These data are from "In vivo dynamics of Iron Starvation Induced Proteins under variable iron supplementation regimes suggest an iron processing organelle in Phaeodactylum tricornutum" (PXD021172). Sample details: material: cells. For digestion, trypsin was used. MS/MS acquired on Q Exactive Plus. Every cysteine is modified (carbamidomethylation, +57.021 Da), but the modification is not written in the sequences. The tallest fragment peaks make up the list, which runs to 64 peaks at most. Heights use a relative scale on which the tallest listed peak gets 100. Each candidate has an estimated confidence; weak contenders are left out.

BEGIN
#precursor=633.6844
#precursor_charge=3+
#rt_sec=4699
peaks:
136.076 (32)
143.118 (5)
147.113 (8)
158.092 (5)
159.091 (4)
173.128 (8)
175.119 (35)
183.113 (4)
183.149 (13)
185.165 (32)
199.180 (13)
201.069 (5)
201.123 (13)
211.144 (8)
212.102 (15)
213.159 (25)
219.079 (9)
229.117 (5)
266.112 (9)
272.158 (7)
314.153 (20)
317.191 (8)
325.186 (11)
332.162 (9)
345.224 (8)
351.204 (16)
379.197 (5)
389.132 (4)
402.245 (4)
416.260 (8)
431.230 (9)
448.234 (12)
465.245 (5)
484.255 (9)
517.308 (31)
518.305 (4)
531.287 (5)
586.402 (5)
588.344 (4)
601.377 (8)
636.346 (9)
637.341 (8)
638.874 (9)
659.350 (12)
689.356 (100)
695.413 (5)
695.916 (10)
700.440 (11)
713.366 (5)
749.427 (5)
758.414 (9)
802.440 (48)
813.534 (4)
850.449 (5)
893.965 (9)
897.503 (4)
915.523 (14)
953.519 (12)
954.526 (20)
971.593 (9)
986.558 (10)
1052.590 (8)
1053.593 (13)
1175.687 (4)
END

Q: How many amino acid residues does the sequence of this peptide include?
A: It has 19 residues.

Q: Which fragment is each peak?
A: 175.119 (y1 +R) | 317.191 (y3 +AA) | 416.260 (y4 +V) | 517.308 (y5 +T) | 689.356 (y7 +GD) | 802.440 (y8 +I) | 915.523 (y9 +L) | 986.558 (y10 +A) | 219.079 (b2 +MS) | 332.162 (b3 +I) | 431.230 (b4 +V) | 713.366 (b7 +APN) | 158.092 (y1-NH3) | 897.503 (y9-H2O) | 201.069 (b2-H2O) | 314.153 (b3-H2O) | 484.255 (b5-H2O) | 173.128 (SI-CO internal) | 183.113 (SI-H2O internal) | 201.123 (SI internal) | 212.102 (PN internal) | 272.158 (LSA internal) | 325.186 (PNL internal)

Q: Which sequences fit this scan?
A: MSIVAPNLSALIGDTVAAR 99%
Probably co-isolated: VLVGFLSNFLR (2+, m/z 632.87): 213.159 (b2) | 636.346 (y5) | 749.427 (y6) | 953.519 (y8) | 1052.590 (y9)